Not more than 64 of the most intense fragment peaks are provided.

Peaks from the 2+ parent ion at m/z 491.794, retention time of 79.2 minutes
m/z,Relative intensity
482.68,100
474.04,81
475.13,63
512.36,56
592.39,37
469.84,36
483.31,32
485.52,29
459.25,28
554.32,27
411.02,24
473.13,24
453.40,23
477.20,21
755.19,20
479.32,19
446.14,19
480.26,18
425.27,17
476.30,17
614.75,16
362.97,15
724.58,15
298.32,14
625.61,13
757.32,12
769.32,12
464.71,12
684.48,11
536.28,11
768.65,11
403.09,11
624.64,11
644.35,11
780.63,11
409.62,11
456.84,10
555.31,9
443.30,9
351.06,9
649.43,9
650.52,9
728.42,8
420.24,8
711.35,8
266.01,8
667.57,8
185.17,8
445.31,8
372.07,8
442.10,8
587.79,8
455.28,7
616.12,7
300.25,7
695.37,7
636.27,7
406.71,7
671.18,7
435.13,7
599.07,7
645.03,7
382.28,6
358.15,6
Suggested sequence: EEVITLIR[+10.0083]
Estimated confidence: 99%
Mods: a heavy SILAC label on R8
Monoisotopic mass: 981.5734 Da
Intensity explained: 26%
Protein match: Ras GTPase-activating-like protein IQGAP1 (Iqgap1, Q9JKF1)
Location: 894-901
Protein's organism: Mus musculus
Neutral mass: 981.573 Da
Assignments:
185.17: y1
298.32: y2
358.15: b3
362.97: y6(2+)
453.40: b4-H2O
482.68: precursor-H2O(2+)
512.36: y4
554.32: b5-H2O
555.31: b5-H2O isotope
625.61: y5
724.58: y6

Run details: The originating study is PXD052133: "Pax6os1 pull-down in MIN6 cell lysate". The sample was sourced from Mus musculus. The enzyme used for digestion was trypsin. Note that the data were acquired on Orbitrap Fusion with CID fragmentation. Fragment m/z values are accurate only to about 0.5.